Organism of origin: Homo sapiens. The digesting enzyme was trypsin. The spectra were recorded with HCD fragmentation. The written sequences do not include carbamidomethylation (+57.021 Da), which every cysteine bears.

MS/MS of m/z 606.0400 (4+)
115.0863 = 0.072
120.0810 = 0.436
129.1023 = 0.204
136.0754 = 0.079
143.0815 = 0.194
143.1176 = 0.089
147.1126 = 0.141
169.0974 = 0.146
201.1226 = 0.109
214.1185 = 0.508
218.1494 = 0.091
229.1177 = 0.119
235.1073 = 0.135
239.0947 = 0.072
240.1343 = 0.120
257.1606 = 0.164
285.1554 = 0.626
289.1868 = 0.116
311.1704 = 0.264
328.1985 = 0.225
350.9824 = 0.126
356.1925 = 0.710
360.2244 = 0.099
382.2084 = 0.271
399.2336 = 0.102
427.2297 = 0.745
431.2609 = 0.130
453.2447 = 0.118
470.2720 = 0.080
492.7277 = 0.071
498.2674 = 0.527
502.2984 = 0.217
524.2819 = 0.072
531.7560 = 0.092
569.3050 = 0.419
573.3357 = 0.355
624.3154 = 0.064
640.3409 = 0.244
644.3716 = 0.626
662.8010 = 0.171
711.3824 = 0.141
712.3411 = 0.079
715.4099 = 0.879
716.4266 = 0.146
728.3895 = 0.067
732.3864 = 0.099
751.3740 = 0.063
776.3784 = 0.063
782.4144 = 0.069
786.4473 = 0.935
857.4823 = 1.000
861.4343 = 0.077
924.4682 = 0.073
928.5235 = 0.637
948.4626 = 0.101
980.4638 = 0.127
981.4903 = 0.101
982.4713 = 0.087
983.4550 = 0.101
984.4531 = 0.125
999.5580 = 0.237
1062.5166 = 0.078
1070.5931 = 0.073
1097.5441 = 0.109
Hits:
* ETGSSKGFGFVDFNSEEDAKAAK (fairly high)
Matched intensity: 14%
Bond coverage: 10 of 22
Precursor neutral mass: 2420.131 Da
Order taken from the database: E1-S5, K6-F10, D12-F13, E17-K20
Assignments: 120.0810 -> immonium F, 129.1023 -> y1-H2O, 147.1126 -> y1, 201.1226 -> y2-NH3, 218.1494 -> y2, 289.1868 -> y3, 531.7560 -> y10++, 662.8010 -> y12++, 712.3411 -> y13++, 732.3864 -> y7, 861.4343 -> y8, 948.4626 -> y9, 980.4638 -> y18++, 1062.5166 -> y10, 1097.5441 -> b11